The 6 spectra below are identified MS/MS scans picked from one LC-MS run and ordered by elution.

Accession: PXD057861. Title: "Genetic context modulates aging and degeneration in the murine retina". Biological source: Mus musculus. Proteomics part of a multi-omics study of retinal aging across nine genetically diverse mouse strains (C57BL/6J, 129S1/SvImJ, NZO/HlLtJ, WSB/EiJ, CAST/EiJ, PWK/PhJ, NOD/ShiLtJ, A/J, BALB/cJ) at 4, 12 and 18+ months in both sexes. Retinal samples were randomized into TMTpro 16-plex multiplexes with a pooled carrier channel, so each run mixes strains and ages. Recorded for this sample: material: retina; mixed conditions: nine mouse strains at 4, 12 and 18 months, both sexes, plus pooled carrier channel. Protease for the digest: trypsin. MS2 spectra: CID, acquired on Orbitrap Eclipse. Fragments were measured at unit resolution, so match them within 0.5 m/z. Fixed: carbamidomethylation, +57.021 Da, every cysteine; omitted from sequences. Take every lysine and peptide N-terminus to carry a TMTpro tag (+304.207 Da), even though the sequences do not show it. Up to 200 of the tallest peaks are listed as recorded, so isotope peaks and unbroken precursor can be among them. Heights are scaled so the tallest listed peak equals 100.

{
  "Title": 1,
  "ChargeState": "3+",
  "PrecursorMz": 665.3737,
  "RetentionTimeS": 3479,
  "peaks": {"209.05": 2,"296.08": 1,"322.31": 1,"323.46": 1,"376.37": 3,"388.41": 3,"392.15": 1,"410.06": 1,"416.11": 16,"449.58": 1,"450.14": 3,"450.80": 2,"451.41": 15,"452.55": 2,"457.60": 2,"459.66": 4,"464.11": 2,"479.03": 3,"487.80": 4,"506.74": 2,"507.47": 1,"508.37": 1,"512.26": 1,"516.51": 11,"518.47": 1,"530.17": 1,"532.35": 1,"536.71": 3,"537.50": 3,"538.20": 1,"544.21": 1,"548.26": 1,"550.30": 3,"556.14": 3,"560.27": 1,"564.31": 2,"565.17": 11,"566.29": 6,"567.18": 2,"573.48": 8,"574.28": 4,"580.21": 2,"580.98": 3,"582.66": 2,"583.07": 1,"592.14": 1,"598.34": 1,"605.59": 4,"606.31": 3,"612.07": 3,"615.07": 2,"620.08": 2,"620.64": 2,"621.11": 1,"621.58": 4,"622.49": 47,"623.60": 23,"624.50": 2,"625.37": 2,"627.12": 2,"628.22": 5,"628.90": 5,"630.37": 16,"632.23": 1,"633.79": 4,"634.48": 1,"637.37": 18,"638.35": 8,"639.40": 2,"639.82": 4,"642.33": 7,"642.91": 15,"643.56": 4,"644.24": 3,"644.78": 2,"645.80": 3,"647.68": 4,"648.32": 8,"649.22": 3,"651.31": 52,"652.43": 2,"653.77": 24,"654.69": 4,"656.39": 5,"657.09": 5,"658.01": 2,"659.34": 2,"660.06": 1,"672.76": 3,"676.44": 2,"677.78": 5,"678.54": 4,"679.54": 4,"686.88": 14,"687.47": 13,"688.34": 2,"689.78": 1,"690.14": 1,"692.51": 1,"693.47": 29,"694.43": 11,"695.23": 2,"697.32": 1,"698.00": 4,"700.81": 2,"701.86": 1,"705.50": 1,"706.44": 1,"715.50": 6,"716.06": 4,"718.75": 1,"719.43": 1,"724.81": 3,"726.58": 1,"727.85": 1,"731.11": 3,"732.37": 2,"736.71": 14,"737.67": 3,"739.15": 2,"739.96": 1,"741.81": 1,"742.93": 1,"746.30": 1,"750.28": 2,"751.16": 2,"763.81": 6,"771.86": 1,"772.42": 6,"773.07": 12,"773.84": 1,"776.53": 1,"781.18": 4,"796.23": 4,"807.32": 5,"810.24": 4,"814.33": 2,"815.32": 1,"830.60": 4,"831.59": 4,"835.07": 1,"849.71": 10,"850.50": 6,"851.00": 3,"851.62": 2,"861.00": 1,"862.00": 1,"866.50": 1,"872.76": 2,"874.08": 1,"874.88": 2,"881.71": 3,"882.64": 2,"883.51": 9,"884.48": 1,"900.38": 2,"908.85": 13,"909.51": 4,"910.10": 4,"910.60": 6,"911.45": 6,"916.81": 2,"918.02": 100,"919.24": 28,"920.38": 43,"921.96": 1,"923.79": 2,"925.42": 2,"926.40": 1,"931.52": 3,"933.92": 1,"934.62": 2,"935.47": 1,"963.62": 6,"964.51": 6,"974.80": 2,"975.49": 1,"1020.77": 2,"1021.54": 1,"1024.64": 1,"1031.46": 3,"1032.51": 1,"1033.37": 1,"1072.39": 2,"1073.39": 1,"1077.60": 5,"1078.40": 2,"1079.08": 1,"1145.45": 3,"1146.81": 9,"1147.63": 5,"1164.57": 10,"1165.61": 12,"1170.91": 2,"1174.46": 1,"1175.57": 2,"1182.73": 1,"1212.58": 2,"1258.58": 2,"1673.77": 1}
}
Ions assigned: 376.37 b1; 416.11 y5^2; 451.41 y1; 452.55 y1 13C; 487.80 y7^2; 516.51 y8^2; 565.17 y2 or y9-17^2; 573.48 y9^2; 622.49 y3; 623.60 y3 13C; 637.37 b3; 638.35 b3 13C; 651.31 b10^2; 686.88 b11^2; 693.47 y4; 694.43 y4 13C; 715.50 b12^2; 736.71 y12^2; 772.42 b13^2; 810.24 y13^2; 830.60 y5; 849.71 b5; 963.62 b6; 1077.60 b8; 1078.40 b8 13C; 1146.81 b9-18; 1147.63 b9-18 13C; 1164.57 b9
Rank 1: AFNVINGGSHAGNK [near certain]

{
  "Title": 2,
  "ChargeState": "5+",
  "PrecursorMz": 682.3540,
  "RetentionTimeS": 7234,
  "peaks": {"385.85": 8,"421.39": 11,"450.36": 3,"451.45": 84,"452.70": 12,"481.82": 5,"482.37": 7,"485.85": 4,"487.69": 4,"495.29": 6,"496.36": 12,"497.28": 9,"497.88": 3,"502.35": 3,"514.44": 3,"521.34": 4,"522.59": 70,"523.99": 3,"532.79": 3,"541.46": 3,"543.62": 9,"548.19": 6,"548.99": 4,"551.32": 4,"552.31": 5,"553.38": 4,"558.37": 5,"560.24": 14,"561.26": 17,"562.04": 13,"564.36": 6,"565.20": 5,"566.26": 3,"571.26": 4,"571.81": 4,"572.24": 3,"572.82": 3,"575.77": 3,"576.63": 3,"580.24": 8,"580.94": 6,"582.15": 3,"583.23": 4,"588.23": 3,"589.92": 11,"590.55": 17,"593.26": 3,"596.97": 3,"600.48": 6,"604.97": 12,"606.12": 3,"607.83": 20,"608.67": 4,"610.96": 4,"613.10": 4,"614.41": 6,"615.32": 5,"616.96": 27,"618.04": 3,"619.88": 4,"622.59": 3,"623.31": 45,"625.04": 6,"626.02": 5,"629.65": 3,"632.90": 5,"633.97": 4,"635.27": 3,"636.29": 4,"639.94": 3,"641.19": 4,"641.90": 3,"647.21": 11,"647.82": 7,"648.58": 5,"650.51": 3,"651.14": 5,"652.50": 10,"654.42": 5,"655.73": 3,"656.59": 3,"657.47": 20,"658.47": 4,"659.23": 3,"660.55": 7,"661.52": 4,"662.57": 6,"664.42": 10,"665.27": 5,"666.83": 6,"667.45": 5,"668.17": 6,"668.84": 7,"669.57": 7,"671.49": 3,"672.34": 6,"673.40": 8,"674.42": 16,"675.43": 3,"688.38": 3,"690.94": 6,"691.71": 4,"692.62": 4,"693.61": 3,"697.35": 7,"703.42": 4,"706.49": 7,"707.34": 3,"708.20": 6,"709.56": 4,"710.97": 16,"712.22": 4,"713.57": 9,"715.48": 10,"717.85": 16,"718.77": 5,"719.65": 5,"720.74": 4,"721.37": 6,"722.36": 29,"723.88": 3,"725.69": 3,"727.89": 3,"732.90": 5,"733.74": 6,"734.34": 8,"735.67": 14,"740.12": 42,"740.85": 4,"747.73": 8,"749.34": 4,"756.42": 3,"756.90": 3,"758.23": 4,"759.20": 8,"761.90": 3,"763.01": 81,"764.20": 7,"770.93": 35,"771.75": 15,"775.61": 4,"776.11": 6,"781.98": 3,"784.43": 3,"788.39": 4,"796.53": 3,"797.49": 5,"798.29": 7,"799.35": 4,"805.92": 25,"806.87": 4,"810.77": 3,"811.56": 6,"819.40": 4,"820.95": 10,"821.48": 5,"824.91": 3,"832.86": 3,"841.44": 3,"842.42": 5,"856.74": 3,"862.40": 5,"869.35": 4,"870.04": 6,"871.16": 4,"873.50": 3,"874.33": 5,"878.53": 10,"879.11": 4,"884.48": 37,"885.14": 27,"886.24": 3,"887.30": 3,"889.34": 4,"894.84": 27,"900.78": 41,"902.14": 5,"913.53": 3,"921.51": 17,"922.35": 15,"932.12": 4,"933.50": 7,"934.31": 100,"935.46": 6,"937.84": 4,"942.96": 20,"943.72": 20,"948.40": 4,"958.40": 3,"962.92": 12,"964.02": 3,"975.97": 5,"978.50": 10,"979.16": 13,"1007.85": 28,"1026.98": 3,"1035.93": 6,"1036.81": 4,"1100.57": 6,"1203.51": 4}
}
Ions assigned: 451.45 y1; 522.59 y2; 604.97 y9^2; 770.93 y12^2; 878.53 b6; 885.14 b13^2 or y14-18^2; 934.31 b14^2
Rank 1: SGPFGQIFRPDN(deam)FVFGQSGAGNNWAK [very likely]

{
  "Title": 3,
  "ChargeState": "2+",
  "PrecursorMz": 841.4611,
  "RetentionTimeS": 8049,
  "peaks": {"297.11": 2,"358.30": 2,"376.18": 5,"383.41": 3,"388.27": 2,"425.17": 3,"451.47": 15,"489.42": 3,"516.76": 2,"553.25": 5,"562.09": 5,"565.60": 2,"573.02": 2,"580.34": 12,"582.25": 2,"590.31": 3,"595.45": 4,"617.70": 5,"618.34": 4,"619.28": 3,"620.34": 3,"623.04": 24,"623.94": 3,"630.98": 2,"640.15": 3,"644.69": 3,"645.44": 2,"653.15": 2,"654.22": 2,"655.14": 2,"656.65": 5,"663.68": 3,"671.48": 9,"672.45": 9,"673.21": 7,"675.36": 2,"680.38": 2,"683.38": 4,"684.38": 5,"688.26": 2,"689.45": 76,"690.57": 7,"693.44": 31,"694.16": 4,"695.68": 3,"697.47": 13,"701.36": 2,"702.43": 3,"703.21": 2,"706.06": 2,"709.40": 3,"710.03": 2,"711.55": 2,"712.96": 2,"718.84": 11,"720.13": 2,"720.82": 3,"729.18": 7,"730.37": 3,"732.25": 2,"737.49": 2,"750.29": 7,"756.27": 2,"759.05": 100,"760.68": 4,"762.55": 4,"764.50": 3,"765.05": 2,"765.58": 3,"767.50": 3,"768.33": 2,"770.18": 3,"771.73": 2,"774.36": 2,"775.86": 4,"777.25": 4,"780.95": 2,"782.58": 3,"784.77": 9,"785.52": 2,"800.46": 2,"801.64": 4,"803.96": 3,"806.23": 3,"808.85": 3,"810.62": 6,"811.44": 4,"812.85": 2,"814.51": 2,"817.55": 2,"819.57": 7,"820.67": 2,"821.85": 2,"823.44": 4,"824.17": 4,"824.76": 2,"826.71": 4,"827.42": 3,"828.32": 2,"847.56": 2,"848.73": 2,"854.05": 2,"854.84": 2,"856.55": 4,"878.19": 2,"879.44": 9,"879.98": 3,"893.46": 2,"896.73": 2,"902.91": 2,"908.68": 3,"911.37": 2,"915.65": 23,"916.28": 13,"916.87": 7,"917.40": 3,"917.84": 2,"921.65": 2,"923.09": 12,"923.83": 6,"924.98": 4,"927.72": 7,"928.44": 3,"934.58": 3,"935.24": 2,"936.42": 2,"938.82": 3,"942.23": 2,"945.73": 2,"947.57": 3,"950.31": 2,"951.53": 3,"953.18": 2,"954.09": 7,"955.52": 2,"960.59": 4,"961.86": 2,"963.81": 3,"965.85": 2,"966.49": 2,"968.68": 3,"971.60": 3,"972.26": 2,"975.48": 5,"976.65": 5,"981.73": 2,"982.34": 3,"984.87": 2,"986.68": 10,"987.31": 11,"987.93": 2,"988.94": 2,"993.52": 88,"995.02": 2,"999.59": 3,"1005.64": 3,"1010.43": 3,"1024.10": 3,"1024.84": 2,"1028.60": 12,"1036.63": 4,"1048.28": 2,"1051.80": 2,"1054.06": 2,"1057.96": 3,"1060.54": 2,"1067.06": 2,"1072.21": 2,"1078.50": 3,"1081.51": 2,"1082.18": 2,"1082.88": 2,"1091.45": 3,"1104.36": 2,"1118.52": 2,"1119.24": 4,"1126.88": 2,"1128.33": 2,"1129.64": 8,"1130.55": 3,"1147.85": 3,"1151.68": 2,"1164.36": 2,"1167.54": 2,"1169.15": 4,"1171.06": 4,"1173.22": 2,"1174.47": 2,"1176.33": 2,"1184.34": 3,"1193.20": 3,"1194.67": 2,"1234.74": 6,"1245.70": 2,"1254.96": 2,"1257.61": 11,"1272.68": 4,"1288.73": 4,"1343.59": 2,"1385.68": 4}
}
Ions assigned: 297.11 y2; 376.18 b1; 425.17 y3; 553.25 y4; 590.31 b3; 671.48 b4-18; 689.45 b4; 690.57 b4 13C; 879.44 y7-17; 915.65 b6; 975.48 y8-18; 993.52 y8; 1028.60 b7; 1129.64 b8; 1130.55 b8 13C; 1257.61 b9; 1385.68 b10
Rank 1: ALTVPELTQQMF [near certain]

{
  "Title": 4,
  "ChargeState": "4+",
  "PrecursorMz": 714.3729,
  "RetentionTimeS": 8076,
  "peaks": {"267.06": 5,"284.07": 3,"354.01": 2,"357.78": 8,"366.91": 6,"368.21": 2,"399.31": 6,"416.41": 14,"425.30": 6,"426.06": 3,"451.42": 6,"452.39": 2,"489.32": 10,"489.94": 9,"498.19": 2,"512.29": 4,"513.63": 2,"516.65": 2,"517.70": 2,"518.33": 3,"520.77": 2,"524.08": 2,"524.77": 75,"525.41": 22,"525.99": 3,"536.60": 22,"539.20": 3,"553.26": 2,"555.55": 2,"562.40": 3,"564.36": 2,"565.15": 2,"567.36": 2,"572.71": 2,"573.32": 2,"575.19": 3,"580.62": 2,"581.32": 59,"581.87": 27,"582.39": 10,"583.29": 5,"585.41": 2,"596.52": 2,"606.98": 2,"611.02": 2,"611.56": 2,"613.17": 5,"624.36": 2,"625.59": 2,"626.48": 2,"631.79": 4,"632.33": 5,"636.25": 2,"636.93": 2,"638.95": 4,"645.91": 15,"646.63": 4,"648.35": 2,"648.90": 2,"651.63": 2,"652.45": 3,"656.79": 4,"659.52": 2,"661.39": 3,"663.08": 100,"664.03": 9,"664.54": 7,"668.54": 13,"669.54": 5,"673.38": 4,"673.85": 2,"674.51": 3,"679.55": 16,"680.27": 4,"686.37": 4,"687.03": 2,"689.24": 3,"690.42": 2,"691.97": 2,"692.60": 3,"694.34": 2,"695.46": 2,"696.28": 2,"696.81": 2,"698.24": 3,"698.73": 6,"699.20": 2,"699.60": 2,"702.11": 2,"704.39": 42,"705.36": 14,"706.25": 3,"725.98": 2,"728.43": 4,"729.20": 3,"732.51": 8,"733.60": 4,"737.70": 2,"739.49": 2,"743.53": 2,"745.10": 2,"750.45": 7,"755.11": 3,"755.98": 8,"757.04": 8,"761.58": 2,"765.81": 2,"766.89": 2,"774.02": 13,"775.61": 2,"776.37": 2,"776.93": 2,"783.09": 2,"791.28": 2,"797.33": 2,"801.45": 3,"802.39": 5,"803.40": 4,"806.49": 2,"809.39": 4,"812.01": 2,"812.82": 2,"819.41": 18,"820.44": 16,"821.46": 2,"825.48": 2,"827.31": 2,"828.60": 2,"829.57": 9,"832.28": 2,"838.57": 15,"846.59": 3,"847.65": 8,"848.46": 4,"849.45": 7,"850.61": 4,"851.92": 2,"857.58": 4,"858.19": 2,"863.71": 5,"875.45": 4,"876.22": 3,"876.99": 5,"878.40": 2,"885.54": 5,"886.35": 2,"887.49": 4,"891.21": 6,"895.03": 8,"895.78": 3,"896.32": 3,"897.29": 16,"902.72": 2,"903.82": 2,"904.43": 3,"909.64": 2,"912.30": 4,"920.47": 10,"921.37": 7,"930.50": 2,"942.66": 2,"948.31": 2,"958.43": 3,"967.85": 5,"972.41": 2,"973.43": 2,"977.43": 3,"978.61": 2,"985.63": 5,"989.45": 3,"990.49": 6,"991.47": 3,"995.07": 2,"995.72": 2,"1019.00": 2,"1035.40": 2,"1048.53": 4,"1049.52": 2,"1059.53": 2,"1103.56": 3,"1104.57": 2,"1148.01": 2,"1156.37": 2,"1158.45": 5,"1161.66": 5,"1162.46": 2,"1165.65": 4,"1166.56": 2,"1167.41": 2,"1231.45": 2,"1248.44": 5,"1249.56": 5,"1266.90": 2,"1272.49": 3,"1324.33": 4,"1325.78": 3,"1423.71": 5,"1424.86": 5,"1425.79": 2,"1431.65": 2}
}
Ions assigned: 267.06 y2; 368.21 y3; 489.32 b7^2; 524.77 b8^2; 562.40 b3; 581.32 b9^2; 663.08 b10^2; 686.37 y7-18; 704.39 y7; 705.36 y7 13C; 732.51 b5-18; 733.60 b5-18 13C; 750.45 b5; 819.41 y8; 838.57 y16-18^2; 849.45 b6; 850.61 b6 13C; 920.47 y9; 921.37 y9 13C; 1048.53 b8; 1049.52 b8 13C; 1161.66 b9; 1162.46 b9 13C
Rank 1: GSITSVQAIYVPADDLTDPAPATTF [near certain]

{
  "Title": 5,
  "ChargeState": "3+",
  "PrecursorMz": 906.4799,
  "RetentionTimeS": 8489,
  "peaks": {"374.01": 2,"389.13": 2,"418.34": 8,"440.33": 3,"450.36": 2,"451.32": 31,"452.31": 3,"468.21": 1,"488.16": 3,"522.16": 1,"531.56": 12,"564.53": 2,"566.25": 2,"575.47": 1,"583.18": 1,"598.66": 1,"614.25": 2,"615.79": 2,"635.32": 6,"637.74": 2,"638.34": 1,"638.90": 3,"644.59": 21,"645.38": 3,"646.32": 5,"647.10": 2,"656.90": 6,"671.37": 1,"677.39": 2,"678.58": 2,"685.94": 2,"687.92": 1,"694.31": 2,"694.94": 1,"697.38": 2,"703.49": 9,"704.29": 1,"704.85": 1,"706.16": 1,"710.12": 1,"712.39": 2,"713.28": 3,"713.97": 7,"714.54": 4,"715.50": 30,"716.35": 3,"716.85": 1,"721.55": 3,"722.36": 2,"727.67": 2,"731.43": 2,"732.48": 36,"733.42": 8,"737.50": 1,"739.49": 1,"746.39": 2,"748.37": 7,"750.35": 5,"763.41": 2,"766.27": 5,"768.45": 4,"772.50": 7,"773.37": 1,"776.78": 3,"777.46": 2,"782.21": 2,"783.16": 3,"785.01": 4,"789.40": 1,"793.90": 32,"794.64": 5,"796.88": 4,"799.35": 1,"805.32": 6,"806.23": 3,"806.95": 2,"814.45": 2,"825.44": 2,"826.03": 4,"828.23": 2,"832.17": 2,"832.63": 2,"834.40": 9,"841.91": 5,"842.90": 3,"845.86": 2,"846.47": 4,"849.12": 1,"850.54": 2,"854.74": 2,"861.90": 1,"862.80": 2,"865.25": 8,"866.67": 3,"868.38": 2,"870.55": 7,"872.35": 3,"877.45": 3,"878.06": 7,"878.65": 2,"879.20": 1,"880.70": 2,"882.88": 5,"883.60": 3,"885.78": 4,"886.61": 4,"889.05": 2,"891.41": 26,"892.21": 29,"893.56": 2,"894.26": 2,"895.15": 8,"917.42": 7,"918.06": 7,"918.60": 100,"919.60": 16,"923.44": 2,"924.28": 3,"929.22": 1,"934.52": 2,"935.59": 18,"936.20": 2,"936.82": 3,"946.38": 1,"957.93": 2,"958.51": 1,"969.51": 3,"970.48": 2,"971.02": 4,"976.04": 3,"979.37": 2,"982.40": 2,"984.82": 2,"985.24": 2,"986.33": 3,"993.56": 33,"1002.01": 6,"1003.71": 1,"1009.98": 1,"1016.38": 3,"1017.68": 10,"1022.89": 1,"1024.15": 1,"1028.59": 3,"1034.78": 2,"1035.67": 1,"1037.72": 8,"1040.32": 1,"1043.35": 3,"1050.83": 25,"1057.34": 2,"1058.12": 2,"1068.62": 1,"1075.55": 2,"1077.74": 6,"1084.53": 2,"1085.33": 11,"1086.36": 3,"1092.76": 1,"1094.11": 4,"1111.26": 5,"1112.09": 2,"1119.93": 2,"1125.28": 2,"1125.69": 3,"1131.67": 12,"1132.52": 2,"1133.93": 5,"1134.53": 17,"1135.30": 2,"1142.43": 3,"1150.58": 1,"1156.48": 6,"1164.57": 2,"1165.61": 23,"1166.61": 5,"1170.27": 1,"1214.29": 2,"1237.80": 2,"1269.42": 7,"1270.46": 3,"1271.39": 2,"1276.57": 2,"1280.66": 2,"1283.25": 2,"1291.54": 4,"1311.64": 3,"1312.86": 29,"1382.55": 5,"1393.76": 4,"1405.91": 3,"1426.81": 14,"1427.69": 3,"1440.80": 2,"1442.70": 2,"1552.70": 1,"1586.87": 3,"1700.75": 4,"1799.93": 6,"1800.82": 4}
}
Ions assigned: 418.34 b1; 451.32 y1; 452.31 y1 13C; 531.56 b2; 644.59 b3; 656.90 b9^2; 703.49 y9^2; 713.97 b10^2; 715.50 b4 or y4-17; 732.48 y4; 733.42 y4 13C; 772.50 b5; 773.37 b5 13C; 793.90 b11^2; 834.40 y11^2; 892.21 y12^2; 918.60 y5; 919.60 y5 13C; 935.59 b6; 993.56 b14^2; 1002.01 y14^2; 1017.68 y6; 1037.72 y15^2; 1050.83 b7; 1085.33 y16-18^2; 1094.11 y16^2; 1131.67 y7; 1132.52 y7 13C; 1134.53 b17^2; 1165.61 b8; 1166.61 b8 13C; 1312.86 b9; 1405.91 y9; 1426.81 b10; 1427.69 b10 13C; 1586.87 b11; 1799.93 b13; 1800.82 b13 13C
Rank 1: LLLAGYDDFNCNVWD(-h2o)ALK [very likely]

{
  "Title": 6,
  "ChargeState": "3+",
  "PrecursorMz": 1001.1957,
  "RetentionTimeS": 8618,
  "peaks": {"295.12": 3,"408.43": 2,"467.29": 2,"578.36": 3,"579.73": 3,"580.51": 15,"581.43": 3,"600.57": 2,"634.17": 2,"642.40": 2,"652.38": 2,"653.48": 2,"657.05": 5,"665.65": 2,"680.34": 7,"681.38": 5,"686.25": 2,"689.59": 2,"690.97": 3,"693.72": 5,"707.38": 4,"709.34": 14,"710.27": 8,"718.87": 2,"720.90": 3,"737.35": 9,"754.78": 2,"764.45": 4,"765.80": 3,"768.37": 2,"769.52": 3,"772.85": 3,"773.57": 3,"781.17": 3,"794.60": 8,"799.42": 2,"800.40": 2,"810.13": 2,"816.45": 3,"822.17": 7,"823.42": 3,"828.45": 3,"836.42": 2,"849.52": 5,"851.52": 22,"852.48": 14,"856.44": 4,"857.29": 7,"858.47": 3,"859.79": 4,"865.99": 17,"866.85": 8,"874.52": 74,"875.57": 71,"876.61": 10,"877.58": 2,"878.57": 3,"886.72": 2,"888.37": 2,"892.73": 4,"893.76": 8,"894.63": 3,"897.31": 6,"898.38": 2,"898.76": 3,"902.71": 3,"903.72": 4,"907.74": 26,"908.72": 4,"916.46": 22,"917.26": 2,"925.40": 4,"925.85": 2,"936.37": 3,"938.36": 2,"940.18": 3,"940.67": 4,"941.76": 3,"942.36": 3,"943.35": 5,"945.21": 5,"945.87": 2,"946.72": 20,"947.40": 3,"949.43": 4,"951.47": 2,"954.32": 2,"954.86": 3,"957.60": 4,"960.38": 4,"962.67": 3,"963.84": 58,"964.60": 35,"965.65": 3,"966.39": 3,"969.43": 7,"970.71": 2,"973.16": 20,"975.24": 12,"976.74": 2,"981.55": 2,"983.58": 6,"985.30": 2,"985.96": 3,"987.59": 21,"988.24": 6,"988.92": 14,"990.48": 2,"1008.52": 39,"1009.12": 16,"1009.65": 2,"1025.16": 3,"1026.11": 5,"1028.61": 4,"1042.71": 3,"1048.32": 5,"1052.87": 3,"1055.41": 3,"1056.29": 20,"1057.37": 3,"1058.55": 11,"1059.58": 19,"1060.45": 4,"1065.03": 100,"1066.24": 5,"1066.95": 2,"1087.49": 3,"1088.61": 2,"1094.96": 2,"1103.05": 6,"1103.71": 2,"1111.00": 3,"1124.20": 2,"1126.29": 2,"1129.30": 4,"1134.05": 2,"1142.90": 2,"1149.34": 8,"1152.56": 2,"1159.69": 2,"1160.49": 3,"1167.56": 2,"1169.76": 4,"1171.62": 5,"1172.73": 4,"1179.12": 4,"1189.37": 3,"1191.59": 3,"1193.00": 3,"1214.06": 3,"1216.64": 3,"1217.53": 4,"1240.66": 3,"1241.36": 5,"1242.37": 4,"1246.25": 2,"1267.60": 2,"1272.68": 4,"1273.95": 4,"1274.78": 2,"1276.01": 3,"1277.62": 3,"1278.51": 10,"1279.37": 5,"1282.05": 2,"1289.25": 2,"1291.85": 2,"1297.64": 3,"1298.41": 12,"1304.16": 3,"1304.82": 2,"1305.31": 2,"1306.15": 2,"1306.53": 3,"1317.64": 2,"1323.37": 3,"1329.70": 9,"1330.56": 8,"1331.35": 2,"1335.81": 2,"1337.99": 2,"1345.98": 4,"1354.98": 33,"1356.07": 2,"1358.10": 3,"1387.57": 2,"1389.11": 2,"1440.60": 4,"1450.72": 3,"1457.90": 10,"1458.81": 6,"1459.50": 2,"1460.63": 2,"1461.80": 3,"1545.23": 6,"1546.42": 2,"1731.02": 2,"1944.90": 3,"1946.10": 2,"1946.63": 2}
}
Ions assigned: 295.12 y2; 578.36 y5; 580.51 b12^2; 680.34 b5; 737.35 b6; 851.52 b8; 852.48 b8 13C; 874.52 y8; 963.84 b20-18^2; 987.59 y9; 1008.52 b21^2; 1058.55 y10; 1065.03 b22^2; 1159.69 b12; 1216.64 b13; 1329.70 b14; 1330.56 b14 13C; 1457.90 y14; 1458.81 y14 13C
Rank 1: GGGGFGGGPGPGGLQSGQTIALPAQGLIEF [very likely]